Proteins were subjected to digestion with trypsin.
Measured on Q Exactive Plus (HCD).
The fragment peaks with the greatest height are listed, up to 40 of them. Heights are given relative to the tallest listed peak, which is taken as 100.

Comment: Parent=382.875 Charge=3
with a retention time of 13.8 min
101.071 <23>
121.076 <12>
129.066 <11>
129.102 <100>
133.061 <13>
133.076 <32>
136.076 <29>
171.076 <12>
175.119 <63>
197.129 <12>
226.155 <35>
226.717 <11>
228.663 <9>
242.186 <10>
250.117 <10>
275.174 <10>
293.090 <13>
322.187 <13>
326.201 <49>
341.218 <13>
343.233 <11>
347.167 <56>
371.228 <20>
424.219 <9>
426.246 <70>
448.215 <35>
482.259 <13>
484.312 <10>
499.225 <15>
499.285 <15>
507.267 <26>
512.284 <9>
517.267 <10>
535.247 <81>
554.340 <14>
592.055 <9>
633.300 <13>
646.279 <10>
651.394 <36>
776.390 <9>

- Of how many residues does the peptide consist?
  10 amino acid residues.

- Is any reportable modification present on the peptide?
  No reportable modification.

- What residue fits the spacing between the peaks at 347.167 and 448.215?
  Taking the difference yields 101.048, in agreement with threonine (T), residue mass 101.048.

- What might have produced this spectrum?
  IKEIQSTGDR, 99%

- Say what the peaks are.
  101.071 = imm Q | 175.119 = y1 | 242.186 = b2 | 343.233 = a3 | 347.167 = y3 | 371.228 = b3 | 448.215 = y4 | 484.312 = b4 | 499.285 = KEIQ internal | 517.267 = y9++ | 535.247 = y5 | 646.279 = y6-NH3 | 776.390 = y7

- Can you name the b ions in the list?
  b2, b3 and b4.